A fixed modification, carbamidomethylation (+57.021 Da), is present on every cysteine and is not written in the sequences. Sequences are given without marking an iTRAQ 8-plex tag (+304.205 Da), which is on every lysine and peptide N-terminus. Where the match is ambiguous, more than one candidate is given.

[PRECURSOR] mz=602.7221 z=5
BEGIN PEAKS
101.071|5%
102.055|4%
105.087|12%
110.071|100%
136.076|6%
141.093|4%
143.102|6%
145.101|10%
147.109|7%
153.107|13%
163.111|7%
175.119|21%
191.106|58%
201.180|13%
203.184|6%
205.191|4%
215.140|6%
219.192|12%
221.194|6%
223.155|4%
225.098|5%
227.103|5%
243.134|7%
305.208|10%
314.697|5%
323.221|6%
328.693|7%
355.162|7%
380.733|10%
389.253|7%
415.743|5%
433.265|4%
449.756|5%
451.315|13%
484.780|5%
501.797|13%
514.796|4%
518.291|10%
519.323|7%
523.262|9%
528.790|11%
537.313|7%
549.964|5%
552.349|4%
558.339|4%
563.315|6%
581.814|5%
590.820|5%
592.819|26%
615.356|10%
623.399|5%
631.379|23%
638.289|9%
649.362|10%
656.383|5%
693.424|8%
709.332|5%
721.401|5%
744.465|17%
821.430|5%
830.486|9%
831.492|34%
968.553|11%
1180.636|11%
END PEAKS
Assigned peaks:
| m/z | ion |
|---|---|
| 110.07 | immonium H |
| 592.82 | b7(2+) |
| 175.12 | y1 |
| 528.79 | b6(2+) |
| 649.36 | b8(2+) |
| 523.26 | y4 |
| 830.49 | b4 |
| 693.42 | b3 |
| 355.16 | PEQ internal |
| 136.08 | immonium Y |
| 101.07 | immonium Q |
| 415.74 | b4(2+) |
| 433.27 | b1 |
| 102.06 | immonium E |
Peptide matches:
- QLFHPEQLISGKEDAANNYAR - probable
Modifications: only the fixed ones | Chemical formula: C119[13C]14H209N37[15N]2O40 | Matched intensity: 33% | Cleavages seen: 8 of 20 | Neutral mass: 3008.574 Da | Residues whose order the peaks leave open: L2-F3, P5-E6, I9-N17, N18-A20

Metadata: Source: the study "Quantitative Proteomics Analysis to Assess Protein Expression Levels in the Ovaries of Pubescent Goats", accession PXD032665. The sample was obtained from Capra hircus. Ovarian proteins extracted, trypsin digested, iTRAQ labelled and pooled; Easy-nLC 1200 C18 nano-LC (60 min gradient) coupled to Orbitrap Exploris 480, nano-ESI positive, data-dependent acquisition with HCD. Digest: trypsin.